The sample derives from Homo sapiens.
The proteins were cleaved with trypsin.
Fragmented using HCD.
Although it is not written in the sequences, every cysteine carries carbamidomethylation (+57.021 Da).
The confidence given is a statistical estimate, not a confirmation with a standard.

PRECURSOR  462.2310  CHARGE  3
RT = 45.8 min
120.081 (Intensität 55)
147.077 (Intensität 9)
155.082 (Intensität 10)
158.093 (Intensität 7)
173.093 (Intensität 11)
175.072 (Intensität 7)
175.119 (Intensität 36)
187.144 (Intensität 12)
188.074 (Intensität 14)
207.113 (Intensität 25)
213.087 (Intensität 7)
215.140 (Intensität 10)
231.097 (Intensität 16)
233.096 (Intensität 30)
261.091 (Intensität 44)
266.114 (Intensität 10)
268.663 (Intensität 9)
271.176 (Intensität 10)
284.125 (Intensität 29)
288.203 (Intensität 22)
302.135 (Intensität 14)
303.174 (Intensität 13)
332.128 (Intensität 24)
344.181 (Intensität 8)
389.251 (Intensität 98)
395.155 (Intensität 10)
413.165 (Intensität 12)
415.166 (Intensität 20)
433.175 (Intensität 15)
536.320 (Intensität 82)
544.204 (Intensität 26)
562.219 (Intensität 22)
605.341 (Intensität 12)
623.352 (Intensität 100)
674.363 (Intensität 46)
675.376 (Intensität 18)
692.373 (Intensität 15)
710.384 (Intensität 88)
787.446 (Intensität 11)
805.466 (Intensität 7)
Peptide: MEATELSSFTIR
Probability: 99%
Also possible: n/a
Calculated mass: 1383.6704 Da
Organism: Homo sapiens
Precursor neutral mass: 1383.671 Da
Peak annotations: immonium F = 120.081; internal SS-CO = 147.077; internal AT-H2O = 155.082; y1-NH3 = 158.093; internal AT = 173.093; internal SS = 175.072; y1 = 175.119; internal TI-CO = 187.144; internal TE-H2O = 213.087; internal TI = 215.140; internal TE = 231.097; a2 = 233.096; b2 = 261.091; y4++ = 268.663; y2-NH3 = 271.176; internal EAT-H2O = 284.125; y2 = 288.203; internal EAT = 302.135; y5-H2O++ = 303.174; b3 = 332.128; internal TEL = 344.181; y3 = 389.251; b4-H2O = 415.166; b4 = 433.175; y4 = 536.320; b5-H2O = 544.204; b5 = 562.219; y5-H2O = 605.341; y5 = 623.352; y6-H2O = 692.373; y6 = 710.384; y7-H2O = 805.466